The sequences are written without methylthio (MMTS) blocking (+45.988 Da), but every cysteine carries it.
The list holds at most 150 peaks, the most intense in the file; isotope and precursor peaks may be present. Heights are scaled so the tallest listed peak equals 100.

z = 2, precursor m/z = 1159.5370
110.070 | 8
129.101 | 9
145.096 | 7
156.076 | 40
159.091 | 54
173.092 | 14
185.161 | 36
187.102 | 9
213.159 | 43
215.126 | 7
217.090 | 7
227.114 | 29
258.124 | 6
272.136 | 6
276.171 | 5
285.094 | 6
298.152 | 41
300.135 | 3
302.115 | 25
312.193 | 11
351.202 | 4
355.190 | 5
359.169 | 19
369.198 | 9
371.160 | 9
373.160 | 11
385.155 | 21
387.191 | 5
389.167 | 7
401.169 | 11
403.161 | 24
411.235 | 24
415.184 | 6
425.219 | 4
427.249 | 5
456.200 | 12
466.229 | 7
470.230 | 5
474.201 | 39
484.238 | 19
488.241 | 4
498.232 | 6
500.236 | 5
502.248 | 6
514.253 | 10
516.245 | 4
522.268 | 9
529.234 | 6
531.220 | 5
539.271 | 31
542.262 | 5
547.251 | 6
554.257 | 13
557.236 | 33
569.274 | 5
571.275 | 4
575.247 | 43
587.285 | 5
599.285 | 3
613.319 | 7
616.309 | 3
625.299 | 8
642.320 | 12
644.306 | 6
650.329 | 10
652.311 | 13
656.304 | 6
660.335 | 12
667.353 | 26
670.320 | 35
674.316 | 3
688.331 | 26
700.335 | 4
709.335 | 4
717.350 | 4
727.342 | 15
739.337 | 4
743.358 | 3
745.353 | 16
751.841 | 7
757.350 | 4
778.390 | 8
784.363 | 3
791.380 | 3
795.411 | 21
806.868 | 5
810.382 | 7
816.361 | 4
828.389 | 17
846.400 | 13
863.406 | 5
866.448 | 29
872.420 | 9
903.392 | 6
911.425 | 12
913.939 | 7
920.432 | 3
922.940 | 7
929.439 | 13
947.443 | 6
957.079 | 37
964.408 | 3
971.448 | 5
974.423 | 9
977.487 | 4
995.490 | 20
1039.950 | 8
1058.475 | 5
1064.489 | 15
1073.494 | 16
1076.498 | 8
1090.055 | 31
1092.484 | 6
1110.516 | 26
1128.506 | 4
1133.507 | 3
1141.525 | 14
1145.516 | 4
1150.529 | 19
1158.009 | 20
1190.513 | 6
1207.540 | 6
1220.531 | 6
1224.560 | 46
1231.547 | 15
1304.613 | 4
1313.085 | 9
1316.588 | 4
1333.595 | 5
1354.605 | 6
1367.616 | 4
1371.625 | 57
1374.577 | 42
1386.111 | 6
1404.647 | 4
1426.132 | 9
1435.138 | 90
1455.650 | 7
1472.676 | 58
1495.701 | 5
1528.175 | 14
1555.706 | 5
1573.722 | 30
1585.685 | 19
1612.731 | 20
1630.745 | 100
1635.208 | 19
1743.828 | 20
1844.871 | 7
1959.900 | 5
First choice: TAWDTLGTTFNDEAQQQLAAH
Confidence in the match: confident
Modifications: none | Formula: C100H148N28O36 | Error: -0.7 ppm | Explained intensity: 56% | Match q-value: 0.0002 | Precursor neutral mass: 2317.059 Da | Peptide ends: one end was not made by the enzyme | Order not fixed by the main ion series: T1-A2
Interpreted peaks: 156.076 [y(1)], 227.114 [y(2)], 298.152 [y(3)], 411.235 [y(4)], 667.353 [y(6)], 795.411 [y(7)], 866.448 [y(8)], 995.490 [y(9)], 1110.516 [y(10)], 1224.560 [y(11)], 1371.625 [y(12)], 1472.676 [y(13)], 1573.722 [y(14)], 1630.745 [y(15)], 1743.828 [y(16)], 872.420 [y(16)^2], 1844.871 [y(17)], 922.940 [y(17)^2], 1959.900 [y(18)], 1073.494 [y(19)^2], 173.092 [b(2)], 359.169 [b(3)], 474.201 [b(4)], 575.247 [b(5)], 688.331 [b(6)], 745.353 [b(7)], 846.400 [b(8)], 947.443 [b(9)], 522.268 [y(5)-NH3], 650.329 [y(6)-NH3], 778.390 [y(7)-NH3], 977.487 [y(9)-H2O], 547.251 [y(10)-NH3^2], 1207.540 [y(11)-NH3], 1354.605 [y(12)-NH3], 1455.650 [y(13)-NH3], 1555.706 [y(14)-H2O], 1612.731 [y(15)-H2O], 806.868 [y(15)-H2O^2], 863.406 [y(16)-H2O^2], 913.939 [y(17)-H2O^2], 971.448 [y(18)-H2O^2], 1064.489 [y(19)-H2O^2], 557.236 [b(5)-H2O], 670.320 [b(6)-H2O], 727.342 [b(7)-H2O], 828.389 [b(8)-H2O], 929.439 [b(9)-H2O], 1076.498 [b(10)-H2O], 145.096 [a(2)], 660.335 [a(6)], 1150.529 [prec-H2O^2], 258.124 [int(AW)], 302.115 [int(WD)], 403.161 [int(WDT)], 516.245 [int(WDTL)], 110.070 [immonium H], 159.091 [immonium W]

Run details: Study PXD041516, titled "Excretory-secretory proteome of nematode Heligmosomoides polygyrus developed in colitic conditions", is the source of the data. The sample analysed here came from Heligmosomoides polygyrus bakeri. Recorded for this sample: material: excretory-secretory products; time: L4 stage (6 days post infection). Proteins were digested with trypsin. The peptides were measured on LTQ Orbitrap Elite.